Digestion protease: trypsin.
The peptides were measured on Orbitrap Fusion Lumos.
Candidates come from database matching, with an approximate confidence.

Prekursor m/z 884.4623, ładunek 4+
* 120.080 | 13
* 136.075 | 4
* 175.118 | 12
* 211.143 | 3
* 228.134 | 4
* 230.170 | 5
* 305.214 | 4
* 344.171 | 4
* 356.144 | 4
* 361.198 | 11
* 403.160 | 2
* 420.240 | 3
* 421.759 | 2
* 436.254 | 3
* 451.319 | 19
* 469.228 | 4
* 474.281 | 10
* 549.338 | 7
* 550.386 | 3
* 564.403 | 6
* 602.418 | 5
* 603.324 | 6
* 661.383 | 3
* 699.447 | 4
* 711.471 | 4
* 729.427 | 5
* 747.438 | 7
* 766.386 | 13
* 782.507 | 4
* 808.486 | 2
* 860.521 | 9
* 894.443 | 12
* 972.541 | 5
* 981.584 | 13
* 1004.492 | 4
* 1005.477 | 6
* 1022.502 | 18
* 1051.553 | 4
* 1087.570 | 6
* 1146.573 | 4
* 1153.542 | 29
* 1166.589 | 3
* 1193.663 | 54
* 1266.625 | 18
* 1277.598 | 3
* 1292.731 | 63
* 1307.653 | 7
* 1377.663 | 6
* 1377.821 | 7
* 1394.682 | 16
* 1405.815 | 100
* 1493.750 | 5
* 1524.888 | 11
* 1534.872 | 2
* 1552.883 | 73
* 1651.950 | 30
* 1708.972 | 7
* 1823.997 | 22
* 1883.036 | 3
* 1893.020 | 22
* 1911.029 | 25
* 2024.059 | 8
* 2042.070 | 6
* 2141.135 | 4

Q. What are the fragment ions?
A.
120.08	immonium F
136.08	immonium Y
175.12	y1
228.13	int VQ
305.21	cleaved tag
344.17	y2-NH3
361.20	y2
420.24	b1
474.28	y3
603.32	y4
766.39	y5
894.44	y6
981.58	b3
1004.49	y7-H2O
1005.48	y7-NH3
1022.50	y7
1153.54	y8
1193.66	b5
1266.63	y9
1292.73	b6
1377.66	y10-NH3
1377.82	a7
1394.68	y10
1405.82	b7
1493.75	y11
1524.89	a8
1534.87	b8-H2O
1552.88	b8
1651.95	b9
1708.97	b10
1824.00	b11
1883.04	a12
1893.02	b12-H2O
1911.03	b12
2024.06	b13-H2O
2042.07	b13
2141.14	b14

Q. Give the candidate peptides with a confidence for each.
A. [TMTpro]-DK[TMTpro]EPDVLFVGDSMVQLMQQYEIWR (very strong)

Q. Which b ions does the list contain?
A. b1, b3, b5, b6, b7, b8, b9, b10, b11, b12, b13 and b14.

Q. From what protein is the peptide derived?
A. Platelet-activating factor acetylhydrolase IB subunit alpha2 (Pafah1b2, Q61206), residues 37 to 60.